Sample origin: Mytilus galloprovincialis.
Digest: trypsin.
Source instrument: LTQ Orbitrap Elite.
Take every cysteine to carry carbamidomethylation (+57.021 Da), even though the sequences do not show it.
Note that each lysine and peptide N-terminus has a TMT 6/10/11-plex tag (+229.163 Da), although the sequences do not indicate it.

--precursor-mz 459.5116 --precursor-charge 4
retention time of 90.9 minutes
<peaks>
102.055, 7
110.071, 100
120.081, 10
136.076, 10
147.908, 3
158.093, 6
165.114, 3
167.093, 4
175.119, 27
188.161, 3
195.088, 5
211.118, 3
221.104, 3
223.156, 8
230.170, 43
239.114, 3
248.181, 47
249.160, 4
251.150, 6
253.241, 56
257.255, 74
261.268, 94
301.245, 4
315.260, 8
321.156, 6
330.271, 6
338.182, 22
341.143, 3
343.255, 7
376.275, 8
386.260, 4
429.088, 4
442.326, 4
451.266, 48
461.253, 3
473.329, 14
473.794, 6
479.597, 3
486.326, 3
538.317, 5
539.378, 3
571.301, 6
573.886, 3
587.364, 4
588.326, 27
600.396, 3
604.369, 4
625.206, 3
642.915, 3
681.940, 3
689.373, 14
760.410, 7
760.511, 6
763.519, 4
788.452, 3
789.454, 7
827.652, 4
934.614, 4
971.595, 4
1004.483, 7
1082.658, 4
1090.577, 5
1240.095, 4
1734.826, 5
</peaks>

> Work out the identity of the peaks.
102.055 is imm E, 110.071 is imm H, 136.076 is imm Y, 158.093 is y(1)-NH3, 175.119 is y(1), 230.170 is intact tag, 315.260 is a(1), 321.156 is y(2)-NH3, 338.182 is y(2), 343.255 is b(1), 451.266 is y(3), 473.794 is b(4)^2+, 538.317 is b(5)^2+, 571.301 is y(4)-NH3, 588.326 is y(4), 689.373 is y(5), 760.410 is y(6), 1004.483 is y(8)

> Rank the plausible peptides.
1. LKMDEATHLYR	almost certain

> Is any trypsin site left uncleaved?
1 altogether: after K2.

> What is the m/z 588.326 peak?
That peak, m/z 588.326, is y(4): the last 4 residues (HLYR), charge 1+.

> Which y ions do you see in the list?
y1, y2, y3, y4, y5, y6 and y8.

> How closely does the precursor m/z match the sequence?
Computed m/z 459.5117, giving -0.2 ppm error.